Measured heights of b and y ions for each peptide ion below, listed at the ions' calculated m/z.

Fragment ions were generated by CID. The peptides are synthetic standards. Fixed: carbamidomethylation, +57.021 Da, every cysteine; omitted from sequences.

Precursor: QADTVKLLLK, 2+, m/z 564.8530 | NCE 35
'260.1969' '333' = y2, '407.7917' '666' = y7^2+, '465.3051' '666' = y8^2+,
'486.3650' '666' = y4, '491.8002' '333' = b9^2+, '500.8237' '666' = y9^2+,
'515.2460' '666' = b5, '614.4600' '666' = y5, '869.5091' '666' = b8,
'929.6030' '666' = y8, '982.5931' '999' = b9, '1000.6401' '333' = y9

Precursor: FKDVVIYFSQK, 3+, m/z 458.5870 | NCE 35
'147.1128' '20' = y1, '245.6366' '20' = b4^2+, '255.1396' '100' = y4^2+,
'275.1714' '20' = y2, '276.1707' '30' = b2, '295.1708' '210' = b5^2+,
'336.6712' '849' = y5^2+, '351.7129' '749' = b6^2+, '362.2034' '250' = y3,
'391.1976' '30' = b3, '393.2133' '599' = y6^2+, '433.2445' '460' = b7^2+,
'442.7475' '100' = y7^2+, '490.2660' '70' = b4, '492.2816' '80' = y8^2+,
'506.7787' '150' = b8^2+, '509.2718' '789' = y4, '549.7951' '30' = y9^2+,
'550.2947' '50' = b9^2+, '589.3344' '869' = b5, '613.8426' '30' = y10^2+,
'614.3240' '100' = b10^2+, '672.3351' '999' = y5, '702.4185' '490' = b6,
'785.4192' '250' = y6, '865.4818' '50' = b7

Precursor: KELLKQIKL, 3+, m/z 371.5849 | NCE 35
'132.1019' '360' = y1, '242.6601' '559' = b4^2+, '251.1734' '280' = y4^2+,
'258.1448' '80' = b2, '260.1969' '120' = y2, '306.7076' '80' = b5^2+,
'315.2209' '120' = y5^2+, '427.2789' '80' = b7^2+, '428.3049' '320' = y7^2+,
'484.3130' '639' = b4, '491.3264' '400' = b8^2+, '492.8262' '999' = y8^2+,
'501.3395' '360' = y4, '612.4079' '200' = b5, '853.5505' '40' = b7

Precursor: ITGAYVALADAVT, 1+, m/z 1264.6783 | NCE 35
'605.3293' '10' = b6, '676.3665' '40' = b7, '789.4505' '40' = b8,
'860.4876' '80' = b9, '975.5146' '110' = b10, '1046.5516' '380' = b11,
'1145.6201' '999' = b12

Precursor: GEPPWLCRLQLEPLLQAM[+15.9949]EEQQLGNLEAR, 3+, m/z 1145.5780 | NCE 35
'375.1987' '125' = y3, '488.2827' '166' = y4, '602.3256' '125' = y5,
'659.3471' '791' = y6, '680.3402' '83' = b6, '740.3743' '166' = b12^2+,
'752.8566' '83' = y13^2+, '772.4312' '458' = y7, '845.4427' '83' = b14^2+,
'873.4280' '208' = y15^2+, '900.4897' '375' = y8, '901.9847' '291' = b15^2+,
'929.9700' '42' = y16^2+, '966.0140' '416' = b16^2+, '978.4964' '999' = y17^2+,
'996.4720' '83' = b8, '1001.5326' '291' = b17^2+, '1028.5483' '291' = y9,
'1043.0177' '166' = y18^2+, '1075.0503' '125' = b18^2+, '1099.5597' '125' = y19^2+,
'1109.5560' '125' = b9, '1157.5909' '166' = y10, '1204.0929' '250' = b20^2+,
'1237.6146' '166' = b10, '1268.1222' '166' = b21^2+, '1286.6335' '250' = y11,
'1298.1816' '166' = y22^2+, '1332.1515' '125' = b22^2+, '1350.6987' '250' = b11,
'1388.6935' '874' = b23^2+, '1417.2042' '83' = b24^2+, '1433.6689' '208' = y12,
'1434.7389' '291' = y24^2+, '1474.2257' '42' = b25^2+, '1479.7413' '583' = b12,
'1504.7061' '291' = y13, '1530.7677' '333' = b26^2+, '1576.7941' '250' = b13,
'1595.2891' '250' = b27^2+, '1632.7646' '208' = y14, '1689.8782' '42' = b14,
'1955.9855' '42' = y17

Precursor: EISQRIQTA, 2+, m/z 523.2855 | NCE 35
'191.1026' '833' = y2, '243.1339' '262' = b2, '307.6665' '48' = b5^2+,
'319.1612' '428' = y3, '330.1660' '24' = b3, '358.7061' '48' = y6^2+,
'402.2221' '452' = y7^2+, '428.2378' '166' = b7^2+, '432.2453' '166' = y4,
'458.2245' '95' = b4, '458.7642' '48' = y8^2+, '478.7616' '999' = b8^2+,
'588.3464' '309' = y5, '614.3256' '166' = b5, '716.4050' '143' = y6,
'727.4097' '476' = b6, '803.4370' '951' = y7, '855.4683' '975' = b7

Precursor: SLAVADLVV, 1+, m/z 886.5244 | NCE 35
'371.2289' '20' = b4, '442.2660' '20' = b5, '557.2930' '50' = b6,
'615.3712' '20' = y6, '670.3770' '400' = b7, '686.4083' '10' = y7,
'769.4454' '999' = b8

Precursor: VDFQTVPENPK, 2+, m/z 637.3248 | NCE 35
'244.1656' '30' = y2, '358.2085' '20' = y3, '362.1711' '20' = b3,
'490.2296' '60' = b4, '530.2771' '130' = y9^2+, '584.3038' '999' = y5,
'591.2773' '90' = b5, '683.3723' '140' = y6, '690.3457' '440' = b6,
'784.4199' '190' = y7, '912.4785' '50' = y8, '1030.4840' '30' = b9,
'1059.5470' '10' = y9

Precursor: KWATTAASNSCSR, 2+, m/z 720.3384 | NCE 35
'262.1510' '28' = y2, '315.1815' '69' = b2, '386.2187' '55' = b3,
'422.1816' '55' = y3, '487.2664' '83' = b4, '509.2137' '111' = y4,
'509.7513' '55' = b10^2+, '588.3140' '139' = b5, '589.7666' '42' = b11^2+,
'623.2566' '264' = y5, '633.2826' '14' = b12^2+, '656.2910' '347' = y12^2+,
'659.3511' '222' = b6, '710.2886' '749' = y6, '730.3882' '111' = b7,
'781.3257' '721' = y7, '817.4203' '97' = b8, '852.3629' '583' = y8,
'931.4632' '42' = b9, '953.4105' '500' = y9, '1018.4952' '42' = b10,
'1054.4583' '597' = y10, '1125.4954' '999' = y11, '1265.5579' '28' = b12,
'1311.5746' '472' = y12

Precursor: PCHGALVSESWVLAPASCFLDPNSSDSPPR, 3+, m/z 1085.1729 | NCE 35
'369.2245' '100' = y3, '456.2565' '110' = y4, '478.7253' '20' = y9^2+,
'523.2082' '20' = b5, '536.2387' '20' = y10^2+, '571.2834' '50' = y5,
'612.7770' '40' = b11^2+, '636.2922' '80' = b6, '658.3155' '50' = y6,
'662.3112' '140' = b12^2+, '718.8532' '180' = b13^2+, '735.3607' '150' = b7,
'745.3475' '70' = y7, '746.3303' '50' = y13^2+, '754.3718' '130' = b14^2+,
'789.8463' '30' = y14^2+, '802.8981' '30' = b15^2+, '822.3927' '30' = b8,
'838.4167' '140' = b16^2+, '873.8912' '999' = y16^2+, '881.9327' '110' = b17^2+,
'909.4098' '260' = y17^2+, '951.4353' '50' = b9, '956.4432' '879' = y9,
'961.9480' '130' = b18^2+, '965.9518' '100' = y18^2+, '1015.4860' '130' = y19^2+,
'1035.4822' '70' = b19^2+, '1038.4673' '70' = b10, '1071.4701' '430' = y10,
'1092.0243' '10' = b20^2+, '1149.5377' '979' = b21^2+, '1152.0417' '60' = y21^2+,
'1184.5542' '130' = y11, '1198.0641' '20' = b22^2+, '1224.5466' '80' = b11,
'1255.0856' '70' = b23^2+, '1260.0790' '50' = y23^2+, '1323.6150' '180' = b12,
'1331.6227' '120' = y12, '1342.1176' '30' = b25^2+, '1399.6311' '250' = b26^2+,
'1430.1846' '20' = y27^2+, '1436.6991' '210' = b13, '1443.1471' '310' = b27^2+,
'1491.6533' '100' = y13, '1507.7362' '529' = b14, '1578.6853' '60' = y14,
'1649.7224' '20' = y15, '1675.8260' '20' = b16, '1746.7751' '400' = y16,
'1817.8123' '70' = y17, '1922.8888' '20' = b18

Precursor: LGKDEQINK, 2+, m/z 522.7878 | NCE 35
'171.1128' '21' = b2, '207.6210' '21' = b4^2+, '261.1557' '236' = y2,
'299.2078' '64' = b3, '316.1741' '11' = y5^2+, '374.2398' '140' = y3,
'392.7136' '43' = b7^2+, '414.2347' '258' = b4, '437.7351' '741' = y7^2+,
'449.7351' '64' = b8^2+, '466.2458' '999' = y8^2+, '502.2984' '161' = y4,
'543.2773' '107' = b5, '631.3409' '269' = y5, '671.3359' '172' = b6,
'746.3679' '623' = y6, '784.4199' '311' = b7, '874.4629' '54' = y7,
'898.4629' '430' = b8, '931.4843' '86' = y8

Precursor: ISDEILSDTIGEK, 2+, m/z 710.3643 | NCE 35
'276.1554' '30' = y2, '316.1503' '40' = b3, '331.6714' '50' = y6^2+,
'333.1768' '150' = y3, '375.1874' '20' = y7^2+, '445.1929' '260' = b4,
'446.2609' '100' = y4, '488.2715' '20' = y9^2+, '547.3086' '80' = y5,
'552.7928' '10' = y10^2+, '558.2770' '400' = b5, '610.3063' '50' = y11^2+,
'653.8223' '110' = y12^2+, '662.3356' '220' = y6, '671.3610' '370' = b6,
'749.3676' '809' = y7, '758.3931' '30' = b7, '862.4517' '999' = y8,
'873.4200' '40' = b8, '974.4677' '70' = b9, '975.5357' '270' = y9,
'1087.5518' '80' = b10, '1104.5782' '70' = y10, '1144.5732' '50' = b11,
'1219.6052' '140' = y11, '1273.6158' '110' = b12, '1306.6372' '40' = y12